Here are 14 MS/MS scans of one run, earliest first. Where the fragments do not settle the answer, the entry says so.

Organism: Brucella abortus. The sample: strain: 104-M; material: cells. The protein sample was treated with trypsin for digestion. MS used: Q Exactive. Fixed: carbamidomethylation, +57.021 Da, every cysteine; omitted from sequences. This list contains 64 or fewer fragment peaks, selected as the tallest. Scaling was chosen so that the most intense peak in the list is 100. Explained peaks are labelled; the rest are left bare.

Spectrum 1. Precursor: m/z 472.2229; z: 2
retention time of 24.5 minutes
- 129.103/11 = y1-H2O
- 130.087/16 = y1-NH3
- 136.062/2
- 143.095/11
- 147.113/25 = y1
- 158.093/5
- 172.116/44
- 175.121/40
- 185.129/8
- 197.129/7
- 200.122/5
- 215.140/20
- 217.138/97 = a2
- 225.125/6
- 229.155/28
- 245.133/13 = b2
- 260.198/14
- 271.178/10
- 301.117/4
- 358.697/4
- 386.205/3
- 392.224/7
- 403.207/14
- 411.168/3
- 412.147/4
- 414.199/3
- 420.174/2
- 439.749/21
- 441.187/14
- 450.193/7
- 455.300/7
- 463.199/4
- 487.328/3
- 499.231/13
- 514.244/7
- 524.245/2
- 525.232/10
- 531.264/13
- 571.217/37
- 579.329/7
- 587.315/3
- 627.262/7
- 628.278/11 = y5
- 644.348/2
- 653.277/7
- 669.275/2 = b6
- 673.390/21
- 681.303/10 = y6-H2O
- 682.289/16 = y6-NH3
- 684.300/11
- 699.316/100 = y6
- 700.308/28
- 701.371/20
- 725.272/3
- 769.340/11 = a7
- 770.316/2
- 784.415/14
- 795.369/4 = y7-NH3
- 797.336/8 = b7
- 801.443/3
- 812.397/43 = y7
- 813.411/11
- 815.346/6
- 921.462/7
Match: MIAEAMQK + a sodium ion in place of a proton (+21.982 Da) (site open)
How sure: highly likely, 90%
From protein: Chaperonin GroEL (groEL, P0CB35); Residues: 161-168

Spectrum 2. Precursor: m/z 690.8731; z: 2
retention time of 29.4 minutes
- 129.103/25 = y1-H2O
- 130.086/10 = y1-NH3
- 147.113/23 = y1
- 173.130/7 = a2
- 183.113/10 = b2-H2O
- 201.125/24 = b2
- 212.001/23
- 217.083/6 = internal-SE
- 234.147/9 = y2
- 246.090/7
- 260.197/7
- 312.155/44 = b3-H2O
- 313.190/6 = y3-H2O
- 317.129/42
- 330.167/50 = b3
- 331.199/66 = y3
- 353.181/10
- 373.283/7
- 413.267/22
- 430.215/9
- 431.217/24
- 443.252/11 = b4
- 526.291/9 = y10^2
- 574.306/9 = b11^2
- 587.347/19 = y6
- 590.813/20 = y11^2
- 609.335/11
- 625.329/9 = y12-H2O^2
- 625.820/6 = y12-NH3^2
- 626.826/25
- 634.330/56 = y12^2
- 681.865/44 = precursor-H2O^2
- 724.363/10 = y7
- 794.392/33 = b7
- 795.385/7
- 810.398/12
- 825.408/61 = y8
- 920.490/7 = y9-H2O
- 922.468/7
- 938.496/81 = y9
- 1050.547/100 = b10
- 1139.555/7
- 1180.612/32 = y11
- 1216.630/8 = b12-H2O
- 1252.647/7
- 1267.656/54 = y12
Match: ISEILTDGAKPSK and a sodium ion in place of a proton (+21.982 Da), position not fixed by the fragments
How sure: highly likely, 90%
From protein: Large ribosomal subunit protein bL21 (rplU, Q8VW57); Residues: 94-106

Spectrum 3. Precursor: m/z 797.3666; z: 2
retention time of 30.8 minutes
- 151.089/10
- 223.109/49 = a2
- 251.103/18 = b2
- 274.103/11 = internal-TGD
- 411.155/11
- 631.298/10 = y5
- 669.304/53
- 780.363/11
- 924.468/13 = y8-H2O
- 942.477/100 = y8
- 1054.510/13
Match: SYTGDQPTLDTMHK
How sure: about even, 60%
Other possibilities: something unlisted [about even, 40%]

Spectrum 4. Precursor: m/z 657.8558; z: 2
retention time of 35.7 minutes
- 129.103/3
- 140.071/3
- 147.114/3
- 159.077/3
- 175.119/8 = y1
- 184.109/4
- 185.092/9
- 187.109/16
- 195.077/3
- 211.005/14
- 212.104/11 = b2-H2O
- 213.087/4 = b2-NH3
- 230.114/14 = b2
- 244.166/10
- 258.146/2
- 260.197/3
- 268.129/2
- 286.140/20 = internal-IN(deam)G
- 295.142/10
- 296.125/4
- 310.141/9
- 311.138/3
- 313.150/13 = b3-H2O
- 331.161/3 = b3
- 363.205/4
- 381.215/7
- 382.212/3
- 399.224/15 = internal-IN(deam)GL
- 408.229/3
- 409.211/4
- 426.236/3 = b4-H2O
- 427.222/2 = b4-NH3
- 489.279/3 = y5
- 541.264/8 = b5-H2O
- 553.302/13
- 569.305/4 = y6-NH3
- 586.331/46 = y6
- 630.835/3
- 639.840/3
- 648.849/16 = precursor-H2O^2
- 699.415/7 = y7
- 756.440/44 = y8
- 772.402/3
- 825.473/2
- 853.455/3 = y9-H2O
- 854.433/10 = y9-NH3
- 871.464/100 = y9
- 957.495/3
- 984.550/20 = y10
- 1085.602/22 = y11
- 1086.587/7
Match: QTTIN(deam)GLPAATAR
How sure: almost certain, 99%
Mass error: +2.4 ppm; From protein: Hypothetical peptidase (BruAb1_1746, Q57BC0); Residues: 370-382; Stretches of unproven order: Q1-T2, A9-A12

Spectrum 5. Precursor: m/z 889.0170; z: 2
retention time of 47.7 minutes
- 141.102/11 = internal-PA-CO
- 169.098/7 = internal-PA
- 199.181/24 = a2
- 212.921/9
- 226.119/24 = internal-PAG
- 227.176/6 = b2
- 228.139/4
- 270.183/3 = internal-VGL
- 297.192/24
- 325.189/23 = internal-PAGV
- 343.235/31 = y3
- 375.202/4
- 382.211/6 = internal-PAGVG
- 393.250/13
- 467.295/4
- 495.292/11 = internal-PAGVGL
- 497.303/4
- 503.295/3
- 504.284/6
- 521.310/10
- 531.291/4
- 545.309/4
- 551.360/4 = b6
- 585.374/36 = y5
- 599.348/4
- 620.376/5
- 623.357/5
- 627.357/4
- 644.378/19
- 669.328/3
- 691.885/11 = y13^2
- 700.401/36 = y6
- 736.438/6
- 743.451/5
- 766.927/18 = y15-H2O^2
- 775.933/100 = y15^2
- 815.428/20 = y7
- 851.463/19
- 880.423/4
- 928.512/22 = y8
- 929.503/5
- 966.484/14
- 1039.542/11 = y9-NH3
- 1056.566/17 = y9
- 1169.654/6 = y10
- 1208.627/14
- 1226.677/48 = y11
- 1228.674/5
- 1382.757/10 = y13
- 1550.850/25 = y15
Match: LIPAGVGLQIDN(deam)NKPVK
How sure: highly likely, 90%
Other possibilities: LIPAGVGLQIDNN(deam)KPVK [less likely, 5%]
Positional isomers that this scan does not fully resolve.
Mass error: +2.8 ppm; From protein: Invasion associated locus B family protein (BruAb2_0649, Q577X4); Residues: 89-105; Stretches of unproven order: P3-A4, G5-V6, N13-K14, P15-K17

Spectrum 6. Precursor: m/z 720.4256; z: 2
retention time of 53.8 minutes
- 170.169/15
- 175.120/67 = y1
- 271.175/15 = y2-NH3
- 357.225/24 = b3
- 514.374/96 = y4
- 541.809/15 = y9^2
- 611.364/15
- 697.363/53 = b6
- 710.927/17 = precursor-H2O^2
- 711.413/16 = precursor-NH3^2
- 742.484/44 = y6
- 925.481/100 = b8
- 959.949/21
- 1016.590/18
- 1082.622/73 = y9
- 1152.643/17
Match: LSRPQDLDLLIR with an M+1 precursor
How sure: highly likely, 85%
Other possibilities: something unlisted [less likely, 15%]
From protein: Palmitoyl-protein thioesterase ABHD10, mitochondrial (BruAb1_2091, Q57AE6); Residues: 239-250; Stretches of unproven order: L1-R3, P4-D6, L7-D8

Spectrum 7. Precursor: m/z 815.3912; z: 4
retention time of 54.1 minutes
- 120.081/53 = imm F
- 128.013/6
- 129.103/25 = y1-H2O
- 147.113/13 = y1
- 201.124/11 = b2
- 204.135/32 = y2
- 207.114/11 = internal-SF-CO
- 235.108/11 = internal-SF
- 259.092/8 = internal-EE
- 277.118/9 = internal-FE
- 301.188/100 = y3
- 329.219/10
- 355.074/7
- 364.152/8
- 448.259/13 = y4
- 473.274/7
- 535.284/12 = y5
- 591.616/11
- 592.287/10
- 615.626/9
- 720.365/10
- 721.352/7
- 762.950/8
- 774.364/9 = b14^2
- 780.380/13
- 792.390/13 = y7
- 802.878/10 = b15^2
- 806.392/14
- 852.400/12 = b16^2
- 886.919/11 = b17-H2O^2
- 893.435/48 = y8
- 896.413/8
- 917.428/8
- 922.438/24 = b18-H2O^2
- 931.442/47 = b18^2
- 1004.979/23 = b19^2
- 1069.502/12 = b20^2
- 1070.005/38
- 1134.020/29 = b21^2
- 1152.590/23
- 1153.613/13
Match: VTGVKPGFNHHEEN(deam)GVSAFEEVTEQSFPGK
How sure: more likely than not, 75%
Other possibilities: VTGVKPGFN(deam)HHEENGVSAFEEVTEQSFPGK [less likely, 20%]
Positional isomers that this scan does not fully resolve.
From protein: Alkyl hydroperoxide reductase C (ahpC, Q578J3); Residues: 13-42

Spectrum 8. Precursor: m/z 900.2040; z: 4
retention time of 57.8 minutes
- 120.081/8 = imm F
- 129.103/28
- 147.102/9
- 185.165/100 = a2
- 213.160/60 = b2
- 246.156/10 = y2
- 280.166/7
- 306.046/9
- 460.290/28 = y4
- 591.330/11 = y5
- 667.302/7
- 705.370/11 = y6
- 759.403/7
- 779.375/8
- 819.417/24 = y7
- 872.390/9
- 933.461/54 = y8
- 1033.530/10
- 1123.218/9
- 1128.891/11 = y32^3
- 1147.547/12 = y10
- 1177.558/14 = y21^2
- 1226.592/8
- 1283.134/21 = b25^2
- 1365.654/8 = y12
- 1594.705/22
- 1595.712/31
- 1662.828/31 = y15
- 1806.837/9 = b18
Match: LVAGGTGRPEGFTEGDYVKPTVFADVNNNMTIAR with an M+1 precursor
How sure: highly likely, 90%
From protein: aldehyde dehydrogenase (NAD(+)) (BruAb2_0555, Q578G2); Residues: 324-357; Stretches of unproven order: L1-V2, A3-T13, E14-V18, P20-V22, F23-A24, T31-I32, A33-R34

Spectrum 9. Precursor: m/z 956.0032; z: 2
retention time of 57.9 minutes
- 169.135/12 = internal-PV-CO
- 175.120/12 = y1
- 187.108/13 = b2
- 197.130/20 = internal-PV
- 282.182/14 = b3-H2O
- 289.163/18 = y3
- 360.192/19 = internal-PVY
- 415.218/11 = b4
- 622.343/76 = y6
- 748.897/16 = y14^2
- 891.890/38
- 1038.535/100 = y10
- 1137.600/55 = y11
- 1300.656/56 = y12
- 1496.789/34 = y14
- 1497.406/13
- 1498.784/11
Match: VSIDPVYVSESLPHVGGR
How sure: highly likely, 90%
Mass error: +1.1 ppm; From protein: Phenazine biosynthesis protein, PhzF family (BruAb1_1370, Q57CD3); Residues: 188-205; Stretches of unproven order: V1-S2, I3-D4, P5-V6, S9-L12, P13-V15

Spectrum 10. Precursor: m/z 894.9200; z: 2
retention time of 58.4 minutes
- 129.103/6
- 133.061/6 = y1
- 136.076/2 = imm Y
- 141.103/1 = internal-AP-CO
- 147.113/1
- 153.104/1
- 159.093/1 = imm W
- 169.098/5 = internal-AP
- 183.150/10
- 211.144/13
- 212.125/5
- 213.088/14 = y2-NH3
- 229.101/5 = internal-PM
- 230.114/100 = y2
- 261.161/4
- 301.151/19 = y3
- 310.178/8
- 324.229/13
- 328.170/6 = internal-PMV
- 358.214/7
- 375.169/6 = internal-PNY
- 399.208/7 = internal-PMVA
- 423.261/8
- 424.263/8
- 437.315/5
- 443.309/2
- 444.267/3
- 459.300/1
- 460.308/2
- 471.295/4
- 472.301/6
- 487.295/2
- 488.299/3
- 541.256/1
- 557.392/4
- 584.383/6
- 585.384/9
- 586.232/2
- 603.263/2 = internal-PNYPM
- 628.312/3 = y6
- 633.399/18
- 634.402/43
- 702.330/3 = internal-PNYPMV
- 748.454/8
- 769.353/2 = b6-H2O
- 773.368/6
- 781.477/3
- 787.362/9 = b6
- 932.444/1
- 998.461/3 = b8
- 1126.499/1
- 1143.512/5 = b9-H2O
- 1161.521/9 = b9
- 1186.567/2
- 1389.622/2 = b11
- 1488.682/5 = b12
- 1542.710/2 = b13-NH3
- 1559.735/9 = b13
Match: EKWDLDPNYPMVAPN
How sure: almost certain, 99%
Mass error: +3.7 ppm; From protein: Transcriptional regulator (BruAb1_0591, Q57EG5); Residues: 107-121; Specificity: one end was not made by the enzyme; Stretches of unproven order: E1-D6, P7-N8, P10-M11

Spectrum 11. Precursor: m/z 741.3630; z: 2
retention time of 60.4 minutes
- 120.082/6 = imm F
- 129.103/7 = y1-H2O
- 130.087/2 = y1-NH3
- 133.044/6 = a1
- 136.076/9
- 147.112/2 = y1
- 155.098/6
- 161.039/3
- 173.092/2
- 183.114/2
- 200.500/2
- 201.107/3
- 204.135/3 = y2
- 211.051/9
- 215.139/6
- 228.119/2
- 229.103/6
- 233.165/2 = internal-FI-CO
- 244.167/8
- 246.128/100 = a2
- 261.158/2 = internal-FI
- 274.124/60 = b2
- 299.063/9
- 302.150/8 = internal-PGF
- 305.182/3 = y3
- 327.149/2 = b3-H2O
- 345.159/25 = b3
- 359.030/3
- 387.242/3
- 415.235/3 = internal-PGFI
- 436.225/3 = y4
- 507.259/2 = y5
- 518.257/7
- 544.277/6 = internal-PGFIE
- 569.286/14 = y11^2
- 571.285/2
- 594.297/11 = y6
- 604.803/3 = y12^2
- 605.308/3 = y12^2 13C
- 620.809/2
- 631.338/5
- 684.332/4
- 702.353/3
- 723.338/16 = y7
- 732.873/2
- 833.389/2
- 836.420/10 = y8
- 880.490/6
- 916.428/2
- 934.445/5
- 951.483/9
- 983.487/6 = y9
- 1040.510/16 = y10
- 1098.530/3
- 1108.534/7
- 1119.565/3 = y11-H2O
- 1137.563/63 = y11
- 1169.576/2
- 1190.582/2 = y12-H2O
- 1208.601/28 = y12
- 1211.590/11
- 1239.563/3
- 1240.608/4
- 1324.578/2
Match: CIAPGFIESAMTGK
How sure: almost certain, 99%
Mass error: +4.1 ppm; From protein: 3-oxoacyl-[acyl-carrier-protein] reductase (fabG, Q57EQ9); Residues: 179-192; Specificity: one end was not made by the enzyme; Stretches of unproven order: C1-I2

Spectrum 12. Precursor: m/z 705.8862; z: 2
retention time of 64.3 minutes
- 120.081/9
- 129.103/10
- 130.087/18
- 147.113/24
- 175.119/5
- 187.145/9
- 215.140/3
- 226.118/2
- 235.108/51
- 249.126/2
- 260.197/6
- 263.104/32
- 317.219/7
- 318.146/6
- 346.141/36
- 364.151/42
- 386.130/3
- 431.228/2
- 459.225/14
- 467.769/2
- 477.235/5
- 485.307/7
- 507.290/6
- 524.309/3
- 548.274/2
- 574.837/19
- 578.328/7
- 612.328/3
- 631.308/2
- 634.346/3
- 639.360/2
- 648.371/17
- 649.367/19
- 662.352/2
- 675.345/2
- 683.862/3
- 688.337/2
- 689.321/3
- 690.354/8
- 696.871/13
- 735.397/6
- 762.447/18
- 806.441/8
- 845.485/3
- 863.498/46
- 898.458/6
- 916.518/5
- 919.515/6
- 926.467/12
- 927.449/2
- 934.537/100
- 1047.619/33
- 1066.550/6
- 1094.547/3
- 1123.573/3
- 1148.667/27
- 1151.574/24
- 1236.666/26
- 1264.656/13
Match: no peptide assigned

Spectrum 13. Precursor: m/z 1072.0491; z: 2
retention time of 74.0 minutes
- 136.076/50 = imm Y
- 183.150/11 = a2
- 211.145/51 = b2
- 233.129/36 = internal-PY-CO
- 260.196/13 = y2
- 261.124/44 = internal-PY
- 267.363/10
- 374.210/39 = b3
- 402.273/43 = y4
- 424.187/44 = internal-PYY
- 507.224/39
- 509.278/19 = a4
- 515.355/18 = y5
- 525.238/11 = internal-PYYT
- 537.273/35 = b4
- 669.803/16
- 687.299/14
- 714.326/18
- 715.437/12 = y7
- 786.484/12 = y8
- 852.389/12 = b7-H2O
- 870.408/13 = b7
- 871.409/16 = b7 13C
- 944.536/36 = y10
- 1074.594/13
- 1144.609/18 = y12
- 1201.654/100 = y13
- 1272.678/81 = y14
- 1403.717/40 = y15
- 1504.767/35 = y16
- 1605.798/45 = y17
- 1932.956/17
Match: LPYYTTMAGAESAAEAIAALK with an M+1 precursor
How sure: almost certain, 99%
From protein: Carbamoyl phosphate synthase large chain (carB, Q57C24); Residues: 1127-1147; Stretches of unproven order: L1-P2, A10-E11, S12-A13, E15-A16, L20-K21

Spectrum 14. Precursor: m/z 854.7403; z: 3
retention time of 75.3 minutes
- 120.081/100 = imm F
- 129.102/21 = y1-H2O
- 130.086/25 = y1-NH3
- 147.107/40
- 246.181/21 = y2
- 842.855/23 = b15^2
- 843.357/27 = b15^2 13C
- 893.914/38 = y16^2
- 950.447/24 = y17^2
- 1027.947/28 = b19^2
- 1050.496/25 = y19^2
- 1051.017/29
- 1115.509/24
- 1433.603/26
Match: ADFESLLAESFAEHDLAEGYVVK with a sodium ion in place of a proton (+21.982 Da) (unlocalised)
How sure: about even, 40%
Other possibilities: something unlisted [about even, 60%]